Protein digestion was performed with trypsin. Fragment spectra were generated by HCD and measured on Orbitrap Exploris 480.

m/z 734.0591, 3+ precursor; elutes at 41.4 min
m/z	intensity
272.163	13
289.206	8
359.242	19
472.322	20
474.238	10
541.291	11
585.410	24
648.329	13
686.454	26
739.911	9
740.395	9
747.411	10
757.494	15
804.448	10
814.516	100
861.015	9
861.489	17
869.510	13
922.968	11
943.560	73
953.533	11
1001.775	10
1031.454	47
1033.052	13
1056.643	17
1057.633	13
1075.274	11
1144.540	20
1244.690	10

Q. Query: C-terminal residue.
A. Arginine, i.e. R.

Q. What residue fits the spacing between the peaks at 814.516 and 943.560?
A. The residue matching the gap of 129.044 is glutamate (E), residue mass 129.043.

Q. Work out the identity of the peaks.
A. 272.163 = b3 | 359.242 = y3 | 472.322 = y4 | 585.410 = y5 | 686.454 = y6 | 757.494 = y7 | 814.516 = y8 | 943.560 = y9 | 1031.454 = b10 | 1056.643 = y10 | 1144.540 = b11

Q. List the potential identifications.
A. TAVEALDSEDLLEGATLLIAR
Chance of being right: 99%

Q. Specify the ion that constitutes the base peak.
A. That's y8 at m/z 814.516, in other words the last 8 residues (GATLLIAR), charge 1+.

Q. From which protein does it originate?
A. Uncharacterized protein (MXAN_6910, Q1CX49), residues 147 to 167.

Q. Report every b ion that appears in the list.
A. b3, b10 and b11.

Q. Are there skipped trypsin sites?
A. No missed cleavages.